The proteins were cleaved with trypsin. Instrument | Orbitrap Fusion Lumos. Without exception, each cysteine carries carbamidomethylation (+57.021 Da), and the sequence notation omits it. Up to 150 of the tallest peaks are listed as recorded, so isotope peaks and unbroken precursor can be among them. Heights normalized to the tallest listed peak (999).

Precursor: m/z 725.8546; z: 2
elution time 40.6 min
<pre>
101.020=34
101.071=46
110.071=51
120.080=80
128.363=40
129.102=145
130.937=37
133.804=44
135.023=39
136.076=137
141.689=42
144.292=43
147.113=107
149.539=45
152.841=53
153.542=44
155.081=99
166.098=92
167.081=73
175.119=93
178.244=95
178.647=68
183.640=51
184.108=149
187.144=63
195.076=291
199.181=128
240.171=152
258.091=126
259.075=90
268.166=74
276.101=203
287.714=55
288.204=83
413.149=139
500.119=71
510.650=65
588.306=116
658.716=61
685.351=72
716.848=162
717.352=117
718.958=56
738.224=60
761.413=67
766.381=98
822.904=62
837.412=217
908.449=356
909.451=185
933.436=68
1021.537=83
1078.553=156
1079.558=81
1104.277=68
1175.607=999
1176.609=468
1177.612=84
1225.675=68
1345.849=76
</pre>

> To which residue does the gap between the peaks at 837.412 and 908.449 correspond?
The step is 71.037; alanine (A) has residue mass 71.037 and matches it.

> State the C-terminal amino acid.
Arginine (R)

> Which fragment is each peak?
y1 +R at 175.119, y2 +L at 288.204, y6 at 766.381, y7 +A at 837.412, y8 +A at 908.449, y9 +I at 1021.537, y10 +G at 1078.553, y11 +P at 1175.607, y11^2 at 588.306, b2 +QM[Oxidation] at 276.101, b2-H2O at 258.091, b2-NH3 at 259.075, b4-NH3 at 413.149, a1 at 101.071, p-H2O^2 at 716.848, int PG at 155.081, int PGI at 268.166, imm(F) at 120.080, p-H2O^2 M+1 at 717.352, y8 M+1 at 909.451, y10 M+1 at 1079.558, y11 M+1 at 1176.609, y11 M+2 at 1177.612

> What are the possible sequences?
QM[Oxidation]PGIAAFSDELR
ID confidence: confident, 99%

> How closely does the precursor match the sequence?
The theoretical m/z is 725.8534, which gives an error of +1.7 ppm.

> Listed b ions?
b2.

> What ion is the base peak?
m/z 1175.607, ion y11, the last 11 residues (PGIAAFSDELR), charge 1+.

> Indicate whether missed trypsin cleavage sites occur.
No missed sites.